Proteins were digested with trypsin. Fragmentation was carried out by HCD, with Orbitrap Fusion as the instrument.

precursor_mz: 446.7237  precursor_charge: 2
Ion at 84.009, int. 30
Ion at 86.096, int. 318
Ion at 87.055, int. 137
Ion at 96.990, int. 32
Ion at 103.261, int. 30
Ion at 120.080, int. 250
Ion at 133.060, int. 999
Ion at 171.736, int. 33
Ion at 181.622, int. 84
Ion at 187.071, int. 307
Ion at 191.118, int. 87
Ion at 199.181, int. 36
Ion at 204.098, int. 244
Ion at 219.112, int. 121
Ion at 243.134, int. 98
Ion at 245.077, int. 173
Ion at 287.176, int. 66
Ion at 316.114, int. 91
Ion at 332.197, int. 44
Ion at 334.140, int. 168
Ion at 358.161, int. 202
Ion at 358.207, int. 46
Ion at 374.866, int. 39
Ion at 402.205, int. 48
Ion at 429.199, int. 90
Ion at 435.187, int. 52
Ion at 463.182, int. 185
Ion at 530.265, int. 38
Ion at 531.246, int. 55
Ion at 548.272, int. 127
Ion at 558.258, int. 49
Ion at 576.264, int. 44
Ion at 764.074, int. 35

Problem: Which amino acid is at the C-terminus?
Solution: Asparagine, written N.

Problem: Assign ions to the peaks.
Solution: {"y1": 133.060, "immonium L/I": 86.096, "y2-17": 187.071, "immonium F": 120.080, "y2": 204.098, "int DEL": 358.161, "b4": 463.182, "int DE": 245.077, "b3": 334.140, "immonium N": 87.055, "a5": 548.272, "b2": 219.112, "int EL": 243.134, "int ADE": 316.114, "int ADEL": 429.199, "a2": 191.118, "a4": 435.187, "b5-18": 558.258, "b5": 576.264}

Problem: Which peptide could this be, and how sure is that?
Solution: FADELIAN (99%)

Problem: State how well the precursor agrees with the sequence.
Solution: Calculated m/z 446.7242 implies an error of -1.1 ppm.

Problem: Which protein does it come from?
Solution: Fructose-bisphosphate aldolase 6, cytosolic (FBA6, Q9SJQ9), residues 8 to 15 (other genes whose proteins hold it: 2).

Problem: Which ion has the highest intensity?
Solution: For m/z 133.060, the assignment is y1: the last residue (N), charge 1+.